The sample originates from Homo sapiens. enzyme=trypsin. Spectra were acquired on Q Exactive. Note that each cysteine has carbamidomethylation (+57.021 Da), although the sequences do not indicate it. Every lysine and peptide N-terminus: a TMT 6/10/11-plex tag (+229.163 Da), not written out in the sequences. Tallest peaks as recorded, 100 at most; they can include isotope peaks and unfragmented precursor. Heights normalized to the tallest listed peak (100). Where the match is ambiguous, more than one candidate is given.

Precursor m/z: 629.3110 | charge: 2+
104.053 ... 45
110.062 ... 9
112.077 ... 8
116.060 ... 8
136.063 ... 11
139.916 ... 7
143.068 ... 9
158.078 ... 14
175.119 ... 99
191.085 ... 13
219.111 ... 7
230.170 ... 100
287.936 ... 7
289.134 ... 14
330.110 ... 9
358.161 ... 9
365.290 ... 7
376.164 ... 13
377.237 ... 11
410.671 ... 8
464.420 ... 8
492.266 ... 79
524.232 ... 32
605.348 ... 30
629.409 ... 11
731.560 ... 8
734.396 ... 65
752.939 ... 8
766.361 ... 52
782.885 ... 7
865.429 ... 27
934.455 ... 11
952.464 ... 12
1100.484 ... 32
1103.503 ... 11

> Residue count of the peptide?
It has 8 residues.

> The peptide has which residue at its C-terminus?
Arginine [R].

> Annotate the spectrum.
175.119 [y1 +R], 524.232 [y4 +MSM], 766.361 [y6 +IE], 377.237 [b1 +F], 492.266 [b2 +D], 605.348 [b3 +I], 734.396 [b4 +E], 865.429 [b5 +M], 952.464 [b6 +S], 289.134 [y2-NH3], 376.164 [y3-NH3], 934.455 [b6-H2O], 358.161 [internal DIE], 104.053 [immonium M], 230.170 [cleaved tag]

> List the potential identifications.
FDIEMSMR
Reliability: 99%